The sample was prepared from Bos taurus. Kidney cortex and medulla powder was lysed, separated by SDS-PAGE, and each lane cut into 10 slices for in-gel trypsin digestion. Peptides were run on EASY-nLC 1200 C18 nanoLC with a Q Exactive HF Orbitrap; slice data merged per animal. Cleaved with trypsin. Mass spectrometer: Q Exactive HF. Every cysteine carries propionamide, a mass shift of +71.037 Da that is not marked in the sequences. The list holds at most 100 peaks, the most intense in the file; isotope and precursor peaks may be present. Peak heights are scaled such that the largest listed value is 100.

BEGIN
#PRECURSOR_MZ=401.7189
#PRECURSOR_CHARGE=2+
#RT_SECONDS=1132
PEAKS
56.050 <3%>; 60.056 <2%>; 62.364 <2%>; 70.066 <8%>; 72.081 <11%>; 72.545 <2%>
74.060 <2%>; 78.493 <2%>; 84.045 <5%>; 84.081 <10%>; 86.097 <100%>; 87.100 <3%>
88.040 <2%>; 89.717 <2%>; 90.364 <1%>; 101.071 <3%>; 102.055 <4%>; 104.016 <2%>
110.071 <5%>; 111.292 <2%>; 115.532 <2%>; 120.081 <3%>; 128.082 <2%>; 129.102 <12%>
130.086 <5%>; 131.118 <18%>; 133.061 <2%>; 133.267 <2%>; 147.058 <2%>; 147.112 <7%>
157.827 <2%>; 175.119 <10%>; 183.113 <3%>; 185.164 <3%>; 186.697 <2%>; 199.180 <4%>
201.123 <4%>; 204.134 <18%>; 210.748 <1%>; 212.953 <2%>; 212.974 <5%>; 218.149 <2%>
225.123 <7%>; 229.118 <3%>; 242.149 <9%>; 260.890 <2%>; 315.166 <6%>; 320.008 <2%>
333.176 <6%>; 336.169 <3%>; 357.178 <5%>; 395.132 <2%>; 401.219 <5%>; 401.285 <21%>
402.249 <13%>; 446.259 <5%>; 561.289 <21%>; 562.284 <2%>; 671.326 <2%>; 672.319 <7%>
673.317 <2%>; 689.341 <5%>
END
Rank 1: LQDIEGK, 98%
Mods: none
Molecular formula: C34H59N9O13
Calculated mass: 801.4232 Da
Matched intensity: 62%
Bonds covered: 6 of 6
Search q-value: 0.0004
Neutral mass: 801.423 Da
Residues whose order the peaks leave open: none
Fragment matches: 84.045 = imm. E-H2O, 84.081 = imm. K-NH3, 86.097 = imm. L/I, 87.100 = imm. L/I isotope, 88.040 = imm. D, 101.071 = imm. Q, 102.055 = imm. E, 129.102 = y1-H2O, 130.086 = y1-NH3, 147.112 = y1, 201.123 = internal DI-CO, 204.134 = y2, 225.123 = b2-NH3, 229.118 = internal DI, 242.149 = b2, 315.166 = y3-H2O, 333.176 = y3, 336.169 = y6-H2O++, 357.178 = b3, 446.259 = y4, 561.289 = y5, 671.326 = y6-H2O, 672.319 = y6-NH3, 673.317 = y6-NH3 isotope, 689.341 = y6